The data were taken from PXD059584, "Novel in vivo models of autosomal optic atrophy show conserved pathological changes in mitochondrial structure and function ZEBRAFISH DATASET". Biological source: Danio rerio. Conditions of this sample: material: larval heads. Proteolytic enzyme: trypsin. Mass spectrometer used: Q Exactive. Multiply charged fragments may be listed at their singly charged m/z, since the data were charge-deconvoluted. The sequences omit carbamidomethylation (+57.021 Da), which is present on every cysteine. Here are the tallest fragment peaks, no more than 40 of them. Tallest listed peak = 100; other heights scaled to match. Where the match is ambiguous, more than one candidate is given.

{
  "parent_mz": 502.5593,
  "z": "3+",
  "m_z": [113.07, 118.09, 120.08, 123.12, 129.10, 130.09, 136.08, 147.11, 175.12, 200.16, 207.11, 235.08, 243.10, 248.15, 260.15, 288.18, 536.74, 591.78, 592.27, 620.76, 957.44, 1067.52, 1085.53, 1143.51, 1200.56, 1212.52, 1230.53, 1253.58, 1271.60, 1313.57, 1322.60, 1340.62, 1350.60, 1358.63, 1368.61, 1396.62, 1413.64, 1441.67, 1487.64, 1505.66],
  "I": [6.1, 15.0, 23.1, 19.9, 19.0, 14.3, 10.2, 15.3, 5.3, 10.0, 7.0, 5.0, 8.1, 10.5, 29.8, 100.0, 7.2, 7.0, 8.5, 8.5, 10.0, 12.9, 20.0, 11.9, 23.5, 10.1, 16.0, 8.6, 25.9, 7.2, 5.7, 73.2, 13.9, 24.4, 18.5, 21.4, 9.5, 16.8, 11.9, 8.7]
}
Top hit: unassigned
Observed mass: 1504.656 Da